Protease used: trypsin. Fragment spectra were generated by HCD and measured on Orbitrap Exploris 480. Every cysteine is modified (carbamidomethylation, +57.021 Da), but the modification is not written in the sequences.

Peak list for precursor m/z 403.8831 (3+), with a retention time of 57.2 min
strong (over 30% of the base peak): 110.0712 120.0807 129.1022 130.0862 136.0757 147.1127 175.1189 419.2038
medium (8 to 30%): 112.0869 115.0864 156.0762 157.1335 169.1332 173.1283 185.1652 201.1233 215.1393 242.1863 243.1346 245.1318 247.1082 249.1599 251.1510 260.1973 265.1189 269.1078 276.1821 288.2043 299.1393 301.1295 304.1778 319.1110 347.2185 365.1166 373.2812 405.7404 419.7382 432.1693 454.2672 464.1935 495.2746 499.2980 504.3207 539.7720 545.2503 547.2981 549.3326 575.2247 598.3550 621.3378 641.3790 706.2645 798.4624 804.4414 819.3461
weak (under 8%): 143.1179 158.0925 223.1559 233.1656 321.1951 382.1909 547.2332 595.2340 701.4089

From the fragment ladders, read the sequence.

Precursor m/z 403.8831, charge 3+, neutral mass 1208.627 Da.

From the C-terminus, the y series, with water plus one proton (19.018) as its origin:
y1 147.1127: +128.0949 = K
y2 260.1973: +113.0846 = L/I
y3 373.2812: +113.0839 = L/I
y4 504.3207: +131.0395 = M
y5 641.3790: +137.0583 = H
y6 804.4414: +163.0624 = Y
From the final y ion to the whole peptide (MH+): 405.19 = a gap, not read here

So far the sequence reads [gap 405.19]YHMLLK, with masses in place of the unread parts. Any L could be I.

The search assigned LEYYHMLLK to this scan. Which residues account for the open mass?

405.19 = LEY (calculated 405.190)
The peptide's calculated mass is 1208.626 Da.

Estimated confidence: very strong, 99%
Peak assignments:
mz,ion
110.0712,immonium H
129.1022,y1-18
130.0862,y1-17
136.0757,immonium Y
147.1127,y1
215.1393,a2
242.1863,y2-18
243.1346,b2
260.1973,y2
321.1951,y5^2
373.2812,y3
382.1909,internal HML
432.1693,internal YHM
464.1935,internal YYH
495.2746,internal HMLL
504.3207,y4
539.7720,y8-18^2
545.2503,internal YHML
595.2340,internal YYHM
641.3790,y5
804.4414,y6
819.3461,b6-18